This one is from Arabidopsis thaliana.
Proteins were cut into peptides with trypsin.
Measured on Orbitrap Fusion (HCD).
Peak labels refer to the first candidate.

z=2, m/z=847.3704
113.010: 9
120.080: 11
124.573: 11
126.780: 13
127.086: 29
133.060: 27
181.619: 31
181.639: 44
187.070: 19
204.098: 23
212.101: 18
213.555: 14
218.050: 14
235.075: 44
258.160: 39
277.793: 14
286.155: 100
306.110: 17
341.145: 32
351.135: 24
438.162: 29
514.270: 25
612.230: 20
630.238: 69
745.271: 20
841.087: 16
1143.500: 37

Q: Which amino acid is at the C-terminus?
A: It is asparagine (N).

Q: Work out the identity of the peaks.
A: 133.060 [y1+ +N], 204.098 [y2+ +A], 351.135 [y3+ +M[Oxidation]], 438.162 [y4+ +S], 286.155 [b2+ +VW], 514.270 [b4+ +LD], 1143.500 [b10+], 187.070 [y2-NH3+], 258.160 [a2+], 212.101 [int. PN], 235.075 [int. SM[Oxidation]], 306.110 [int. SM[Oxidation]A], 341.145 [int. PNE], 630.238 [int. PNESSD]

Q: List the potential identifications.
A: VWLDPNESSDISM[Oxidation]AN (0.99)

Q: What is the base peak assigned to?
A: The peak at m/z 286.155 is the ion b2+, which here means the first 2 residues (VW), charge 1+.

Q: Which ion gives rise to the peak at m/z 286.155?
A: The identity of the m/z 286.155 peak is b2+: the first 2 residues (VW), charge 1+.

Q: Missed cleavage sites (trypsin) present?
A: It has none.

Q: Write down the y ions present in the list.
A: y1, y2, y3 and y4.